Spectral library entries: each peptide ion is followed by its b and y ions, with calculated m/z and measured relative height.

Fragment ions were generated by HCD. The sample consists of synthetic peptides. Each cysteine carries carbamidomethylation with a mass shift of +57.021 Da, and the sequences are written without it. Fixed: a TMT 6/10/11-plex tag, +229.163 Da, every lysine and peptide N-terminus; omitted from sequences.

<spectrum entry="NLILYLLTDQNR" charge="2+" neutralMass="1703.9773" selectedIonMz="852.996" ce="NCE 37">
<masses>175.119 289.162 344.213 417.220 457.297 532.247 570.381 633.295 683.465 746.379 846.529 859.463 959.613 1022.527 1072.697 1135.611 1173.745 1248.695 1288.771 1361.779</masses>
<heights>26 5 70 100 86 7 78 12 61 17 54 20 37 39 12 52 3 32 11 17</heights>
<annotation>"y1" "y2" "b1" "y3" "b2" "y4" "b3" "y5" "b4" "y6" "b5" "y7" "b6" "y8" "b7" "y9" "b8" "y10" "b9" "y11"</annotation>
</spectrum>

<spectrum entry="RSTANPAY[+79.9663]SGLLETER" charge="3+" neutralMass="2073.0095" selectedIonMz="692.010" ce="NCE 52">
<masses>175.119 193.639 237.155 287.679 304.162 323.198 380.219 380.714 386.271 405.209 428.746 464.264 473.303 534.252 574.351 585.779 645.388 647.336 657.806 759.431 760.420 817.441 856.484 904.473 927.521</masses>
<heights>100 20 8 13 15 14 91 28 17 32 52 22 5 13 12 5 19 15 1 66 24 8 1 11 2</heights>
<annotation>"y1" "b1(2+)" "b2(2+)" "b3(2+)" "y2" "b4(2+)" "b5(2+)" "y6(2+)" "b1" "y3" "b6(2+)" "b7(2+)" "b2" "y4" "b3" "b8(2+)" "b4" "y5" "b10(2+)" "b5" "y6" "y7" "b6" "y8" "b7"</annotation>
</spectrum>

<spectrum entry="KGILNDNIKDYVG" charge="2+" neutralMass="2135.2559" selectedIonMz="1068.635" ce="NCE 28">
<masses>587.428 644.450 757.534 810.456 842.540 870.618 900.053 923.540 981.585 984.661 1031.119 1037.583 1099.688 1152.610 1213.730 1266.653 1326.815 1379.737 1549.842</masses>
<heights>12 2 5 6 19 5 100 2 29 3 54 25 22 2 2 4 3 3 4</heights>
<annotation>"b1" "b2" "b3" "y5" "b9(2+)" "b4" "b10(2+)" "y6" "b11(2+)" "b5" "b12(2+)" "y7" "b6" "y8" "b7" "y9" "b8" "y10" "y12"</annotation>
</spectrum>

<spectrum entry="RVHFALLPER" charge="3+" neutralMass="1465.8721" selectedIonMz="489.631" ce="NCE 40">
<masses>175.119 193.639 304.162 311.703 385.237 386.271 401.214 420.756 477.298 485.340 491.777 514.298 533.840 622.399 627.382 646.887 698.420 769.467 840.504 845.488 953.588 982.547 1066.672 1081.615</masses>
<heights>100 10 3 18 23 10 42 68 55 6 2 22 17 8 29 5 42 4 7 22 6 6 3 3</heights>
<annotation>"y1" "b1(2+)" "y2" "b3(2+)" "b4(2+)" "b1" "y3" "b5(2+)" "b6(2+)" "b2" "y8(2+)" "y4" "b7(2+)" "b3" "y5" "b9(2+)" "y6" "b4" "b5" "y7" "b6" "y8" "b7" "y9"</annotation>
</spectrum>